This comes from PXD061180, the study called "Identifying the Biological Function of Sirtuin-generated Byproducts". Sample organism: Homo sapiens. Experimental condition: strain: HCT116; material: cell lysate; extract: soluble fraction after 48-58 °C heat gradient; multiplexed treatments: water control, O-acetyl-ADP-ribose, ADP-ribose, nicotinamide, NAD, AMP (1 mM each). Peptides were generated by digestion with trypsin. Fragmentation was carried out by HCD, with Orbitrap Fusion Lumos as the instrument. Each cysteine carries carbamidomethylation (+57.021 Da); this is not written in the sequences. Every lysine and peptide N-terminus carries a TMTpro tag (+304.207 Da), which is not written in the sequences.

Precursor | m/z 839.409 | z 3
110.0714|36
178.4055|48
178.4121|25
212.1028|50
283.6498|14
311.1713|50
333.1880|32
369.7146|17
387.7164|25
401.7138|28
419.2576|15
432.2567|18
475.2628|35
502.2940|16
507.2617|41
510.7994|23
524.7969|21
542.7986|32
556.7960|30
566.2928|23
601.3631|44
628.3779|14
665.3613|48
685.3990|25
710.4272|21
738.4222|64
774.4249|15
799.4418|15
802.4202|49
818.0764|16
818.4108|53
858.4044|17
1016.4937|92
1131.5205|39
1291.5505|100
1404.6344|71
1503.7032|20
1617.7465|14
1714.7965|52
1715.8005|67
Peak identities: 110.0714 is immonium H; 212.1028 is PN internal; 311.1713 is PNV internal; 333.1880 is y(3); 401.7138 is b(4)++; 419.2576 is b(1); 432.2567 is y(4); 502.2940 is b(2)-CH4SO; 507.2617 is b(6)++; 556.7960 is b(7)++; 566.2928 is b(2); 601.3631 is b(3)-CH4SO; 628.3779 is y(6); 665.3613 is b(3); 685.3990 is y(7); 738.4222 is b(4)-CH4SO; 774.4249 is a(4); 799.4418 is y(8); 802.4202 is b(4); 818.0764 is precursor-CH4SO+++; 1016.4937 is y(10); 1131.5205 is y(11); 1291.5505 is y(12); 1404.6344 is y(13); 1503.7032 is y(14); 1617.7465 is y(15); 1714.7965 is y(16); 1715.8005 is y(16) 13C
Candidate: NM[Oxidation]VHPNVICDGCNGPVVGTR (prob. 0.99)
Mods: oxidation on M2
Monoisotopic mass: 2515.2055 Da
Matched intensity: 77%
Cleavages seen: 15 of 19
From protein: Sequestosome-1 (SQSTM1, Q13501)
Location: 120-139
Protein's organism: Homo sapiens
Measured neutral mass: 2515.205 Da
Order not shown by the fragments: G11-C12, P15-V16, G18-R20